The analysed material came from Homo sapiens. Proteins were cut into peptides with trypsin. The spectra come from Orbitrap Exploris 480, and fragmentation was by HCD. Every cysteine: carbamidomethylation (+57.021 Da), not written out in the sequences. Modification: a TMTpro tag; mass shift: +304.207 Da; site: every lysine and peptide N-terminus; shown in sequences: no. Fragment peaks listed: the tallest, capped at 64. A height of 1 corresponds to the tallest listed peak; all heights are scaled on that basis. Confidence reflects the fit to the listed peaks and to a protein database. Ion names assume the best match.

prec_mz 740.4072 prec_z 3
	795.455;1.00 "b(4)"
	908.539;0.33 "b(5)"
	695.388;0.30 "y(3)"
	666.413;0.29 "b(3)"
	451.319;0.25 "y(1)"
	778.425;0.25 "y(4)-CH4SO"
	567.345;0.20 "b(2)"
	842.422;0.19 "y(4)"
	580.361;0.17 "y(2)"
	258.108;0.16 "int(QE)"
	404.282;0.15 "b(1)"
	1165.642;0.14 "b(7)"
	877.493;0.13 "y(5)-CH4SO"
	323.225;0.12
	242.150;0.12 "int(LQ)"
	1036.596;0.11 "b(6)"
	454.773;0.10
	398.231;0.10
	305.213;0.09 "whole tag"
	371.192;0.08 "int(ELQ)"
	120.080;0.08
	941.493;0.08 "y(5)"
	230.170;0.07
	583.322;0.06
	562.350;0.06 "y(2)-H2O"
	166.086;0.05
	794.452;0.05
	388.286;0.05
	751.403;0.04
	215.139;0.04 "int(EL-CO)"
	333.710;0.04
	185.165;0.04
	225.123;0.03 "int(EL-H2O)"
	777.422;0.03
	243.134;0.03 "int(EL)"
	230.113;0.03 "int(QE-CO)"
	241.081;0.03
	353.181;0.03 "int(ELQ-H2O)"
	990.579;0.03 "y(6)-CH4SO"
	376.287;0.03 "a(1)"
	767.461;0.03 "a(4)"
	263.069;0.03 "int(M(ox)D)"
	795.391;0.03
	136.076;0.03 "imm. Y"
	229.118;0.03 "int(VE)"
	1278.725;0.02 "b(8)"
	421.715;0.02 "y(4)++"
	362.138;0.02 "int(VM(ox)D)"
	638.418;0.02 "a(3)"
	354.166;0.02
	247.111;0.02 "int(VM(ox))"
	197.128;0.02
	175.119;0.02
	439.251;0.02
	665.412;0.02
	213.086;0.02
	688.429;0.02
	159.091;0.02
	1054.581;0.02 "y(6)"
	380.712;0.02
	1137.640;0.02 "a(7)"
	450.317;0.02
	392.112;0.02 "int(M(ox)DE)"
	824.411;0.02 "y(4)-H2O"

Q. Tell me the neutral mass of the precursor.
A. First m/z − 1.00728, then × 3: 2218.200 Da.

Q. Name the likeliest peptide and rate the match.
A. {"VYVELQELVM(ox)DEK": "confident"}

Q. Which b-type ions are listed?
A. b1, b2, b3, b4, b5, b6, b7 and b8.

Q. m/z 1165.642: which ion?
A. m/z 1165.642 is b(7): the first 7 residues (VYVELQE), charge 1+.

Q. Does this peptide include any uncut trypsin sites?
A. No missed sites.